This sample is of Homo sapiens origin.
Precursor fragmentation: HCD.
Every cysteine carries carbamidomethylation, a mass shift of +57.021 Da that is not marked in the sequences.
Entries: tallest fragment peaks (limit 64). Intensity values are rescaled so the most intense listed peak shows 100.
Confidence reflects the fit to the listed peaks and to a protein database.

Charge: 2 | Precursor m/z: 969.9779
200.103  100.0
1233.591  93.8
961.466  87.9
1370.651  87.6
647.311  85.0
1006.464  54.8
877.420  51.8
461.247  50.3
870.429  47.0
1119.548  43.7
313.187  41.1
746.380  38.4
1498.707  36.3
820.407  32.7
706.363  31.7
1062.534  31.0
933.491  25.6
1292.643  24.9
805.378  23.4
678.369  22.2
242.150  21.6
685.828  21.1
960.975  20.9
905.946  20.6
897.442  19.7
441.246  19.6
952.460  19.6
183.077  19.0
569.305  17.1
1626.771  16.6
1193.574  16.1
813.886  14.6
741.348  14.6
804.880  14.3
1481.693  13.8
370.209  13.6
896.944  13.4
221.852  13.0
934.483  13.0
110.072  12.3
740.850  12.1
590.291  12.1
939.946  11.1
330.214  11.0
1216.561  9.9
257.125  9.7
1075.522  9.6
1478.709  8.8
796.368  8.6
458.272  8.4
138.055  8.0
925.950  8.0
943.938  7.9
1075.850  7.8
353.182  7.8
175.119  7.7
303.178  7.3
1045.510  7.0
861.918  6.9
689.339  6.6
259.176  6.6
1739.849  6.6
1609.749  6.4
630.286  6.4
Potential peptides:
1. AQLQQHNLEMVGEGTRQ [very high, 99%]
Molecular formula: C79H131N27O28S
Monoisotopic mass: 1937.9378 Da
Cleavages seen: 14 of 16
Taxon: Homo sapiens
Order taken from the database: A1-Q2, G14-T15
Fragment matches: y2 = 303.178; y4 = 461.247; y5 = 590.291; y6 = 647.311; y7 = 746.380; y8 = 877.420; y9 = 1006.464; y10 = 1119.548; y11 = 1233.591; y12 = 1370.651; y12²⁺ = 685.828; y13 = 1498.707; y14 = 1626.771; y14²⁺ = 813.886; y15 = 1739.849; y15²⁺ = 870.429; b2 = 200.103; b3 = 313.187; b4 = 441.246; b5 = 569.305; b6 = 706.363; b7 = 820.407; b8 = 933.491; b9 = 1062.534; b10 = 1193.574; b11 = 1292.643; b13 = 1478.709; b16²⁺ = 896.944; y6-NH3 = 630.286; y11-NH3 = 1216.561; y13-NH3 = 1481.693; y13-H2O²⁺ = 740.850; y13-NH3²⁺ = 741.348; y14-NH3 = 1609.749; y14-H2O²⁺ = 804.880; y14-NH3²⁺ = 805.378; y15-NH3²⁺ = 861.918; y16-NH3²⁺ = 925.950; b2-NH3 = 183.077; b6-NH3 = 689.339; b9-NH3 = 1045.510; a6 = 678.369; parent-H2O²⁺ = 960.975; parent-NH3²⁺ = 961.466; internal QL = 242.150; internal QQ = 257.125; internal QLQ = 370.209; immonium H = 110.072; b16²⁺ iso1 = 897.442